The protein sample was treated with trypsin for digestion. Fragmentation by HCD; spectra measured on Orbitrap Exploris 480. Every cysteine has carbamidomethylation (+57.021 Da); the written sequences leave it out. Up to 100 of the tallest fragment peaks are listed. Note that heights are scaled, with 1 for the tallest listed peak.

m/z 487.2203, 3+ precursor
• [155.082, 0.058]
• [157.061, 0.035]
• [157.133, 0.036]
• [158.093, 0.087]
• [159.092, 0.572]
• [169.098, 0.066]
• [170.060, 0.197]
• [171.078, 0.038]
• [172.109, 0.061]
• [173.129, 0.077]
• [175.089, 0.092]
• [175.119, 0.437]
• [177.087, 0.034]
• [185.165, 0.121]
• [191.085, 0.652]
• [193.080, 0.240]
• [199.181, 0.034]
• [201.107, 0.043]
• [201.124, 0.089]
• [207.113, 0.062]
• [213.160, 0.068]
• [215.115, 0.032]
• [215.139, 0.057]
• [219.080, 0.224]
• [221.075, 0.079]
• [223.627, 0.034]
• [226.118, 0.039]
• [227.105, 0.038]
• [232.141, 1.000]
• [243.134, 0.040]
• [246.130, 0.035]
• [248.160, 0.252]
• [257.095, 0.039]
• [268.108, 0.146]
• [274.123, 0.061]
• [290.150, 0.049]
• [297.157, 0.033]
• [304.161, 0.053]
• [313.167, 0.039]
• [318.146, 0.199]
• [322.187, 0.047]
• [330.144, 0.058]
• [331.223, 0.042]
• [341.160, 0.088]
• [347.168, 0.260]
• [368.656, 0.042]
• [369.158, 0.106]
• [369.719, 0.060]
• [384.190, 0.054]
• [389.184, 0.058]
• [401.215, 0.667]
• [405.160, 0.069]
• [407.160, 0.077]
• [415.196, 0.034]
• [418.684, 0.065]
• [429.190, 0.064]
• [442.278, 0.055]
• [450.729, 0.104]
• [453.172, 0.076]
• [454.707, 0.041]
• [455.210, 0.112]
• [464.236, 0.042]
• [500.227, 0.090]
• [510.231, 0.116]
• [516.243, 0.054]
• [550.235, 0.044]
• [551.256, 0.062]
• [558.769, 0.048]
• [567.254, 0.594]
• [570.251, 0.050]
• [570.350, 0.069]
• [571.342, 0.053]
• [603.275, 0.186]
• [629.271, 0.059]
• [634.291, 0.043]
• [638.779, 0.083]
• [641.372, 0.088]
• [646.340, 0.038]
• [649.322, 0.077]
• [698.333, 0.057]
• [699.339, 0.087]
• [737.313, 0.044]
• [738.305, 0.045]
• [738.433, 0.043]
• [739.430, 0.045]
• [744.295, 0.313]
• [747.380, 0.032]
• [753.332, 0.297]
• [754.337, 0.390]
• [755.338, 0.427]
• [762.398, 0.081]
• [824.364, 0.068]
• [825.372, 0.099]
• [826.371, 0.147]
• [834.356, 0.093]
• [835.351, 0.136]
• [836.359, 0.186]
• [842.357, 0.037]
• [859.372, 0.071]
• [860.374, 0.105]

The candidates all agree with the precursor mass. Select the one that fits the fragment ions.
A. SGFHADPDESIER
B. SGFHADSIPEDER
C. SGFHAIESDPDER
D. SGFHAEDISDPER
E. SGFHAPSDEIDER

It is D, SGFHAEDISDPER.

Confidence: 99%
Peak identities: {"158.093": "y1-NH3", "175.119": "y1", "274.123": "b3-H2O", "304.161": "y2", "384.190": "y3-NH3", "401.215": "y3", "429.190": "b4", "500.227": "b5", "516.243": "y4", "603.275": "y5", "629.271": "b6", "699.339": "y6-NH3", "744.295": "b7"}